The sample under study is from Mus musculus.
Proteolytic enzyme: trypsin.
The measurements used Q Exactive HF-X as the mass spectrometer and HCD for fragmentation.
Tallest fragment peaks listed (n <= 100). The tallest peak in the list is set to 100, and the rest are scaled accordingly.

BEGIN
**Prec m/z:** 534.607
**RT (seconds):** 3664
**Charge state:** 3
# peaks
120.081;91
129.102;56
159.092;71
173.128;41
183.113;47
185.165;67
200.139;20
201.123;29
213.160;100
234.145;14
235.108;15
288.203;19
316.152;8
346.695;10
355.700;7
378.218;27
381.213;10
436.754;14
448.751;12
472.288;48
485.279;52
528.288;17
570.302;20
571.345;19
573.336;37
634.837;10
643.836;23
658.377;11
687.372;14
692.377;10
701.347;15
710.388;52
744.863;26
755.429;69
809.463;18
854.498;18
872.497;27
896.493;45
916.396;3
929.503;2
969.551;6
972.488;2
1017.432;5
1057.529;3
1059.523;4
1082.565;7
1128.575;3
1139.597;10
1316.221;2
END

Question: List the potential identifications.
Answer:
1) ISDFGWSVHTPSLR | 99%

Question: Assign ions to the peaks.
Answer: 120.081 (imm F) | 159.092 (imm W) | 173.128 (a(2)) | 183.113 (b(2)-H2O) | 201.123 (b(2)) | 288.203 (y(2)) | 316.152 (b(3)) | 346.695 (y(6)-H2O++) | 355.700 (y(6)++) | 448.751 (y(8)++) | 472.288 (y(4)) | 570.302 (y(10)++) | 573.336 (y(5)) | 643.836 (y(11)++) | 692.377 (y(6)-H2O) | 701.347 (y(12)++) | 710.388 (y(6)) | 744.863 (y(13)++) | 809.463 (y(7)) | 896.493 (y(8)) | 1082.565 (y(9)) | 1139.597 (y(10))

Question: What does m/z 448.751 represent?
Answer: The annotation at m/z 448.751 is y(8)++, which stands for the last 8 residues (SVHTPSLR), charge 2+.

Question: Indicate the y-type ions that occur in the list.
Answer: y2, y4, y5, y6, y7, y8, y9, y10, y11, y12 and y13.